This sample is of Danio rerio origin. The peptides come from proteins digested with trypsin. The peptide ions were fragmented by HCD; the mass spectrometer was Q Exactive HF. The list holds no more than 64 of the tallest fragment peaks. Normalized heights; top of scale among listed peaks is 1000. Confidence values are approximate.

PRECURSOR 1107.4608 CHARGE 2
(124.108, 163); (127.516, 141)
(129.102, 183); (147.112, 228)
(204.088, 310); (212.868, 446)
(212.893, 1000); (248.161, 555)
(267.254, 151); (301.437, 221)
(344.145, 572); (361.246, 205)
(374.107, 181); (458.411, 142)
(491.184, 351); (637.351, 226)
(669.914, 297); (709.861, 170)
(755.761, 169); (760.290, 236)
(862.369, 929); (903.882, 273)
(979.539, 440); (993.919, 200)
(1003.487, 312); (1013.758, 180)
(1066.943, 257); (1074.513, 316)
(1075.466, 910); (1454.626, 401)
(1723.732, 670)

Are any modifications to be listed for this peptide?
Modified: yes (oxidation on M4 and carbamidomethylation on C8).

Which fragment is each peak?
{"147.11": "y1", "248.16": "y2", "361.25": "y3", "637.35": "y5", "1003.49": "y8", "1074.51": "y9", "1454.63": "y12", "1723.73": "y15", "862.37": "y15^2+", "344.15": "b3", "491.18": "b4", "760.29": "b7", "129.10": "y1-H2O"}

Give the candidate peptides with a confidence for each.
VEDM(+15.99)PGDC(+57.02)GYAHNDEFITK (confident)

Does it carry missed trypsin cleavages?
No missed sites.

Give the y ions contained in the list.
y1, y2, y3, y5, y8, y9, y12 and y15.

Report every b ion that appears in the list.
b3, b4 and b7.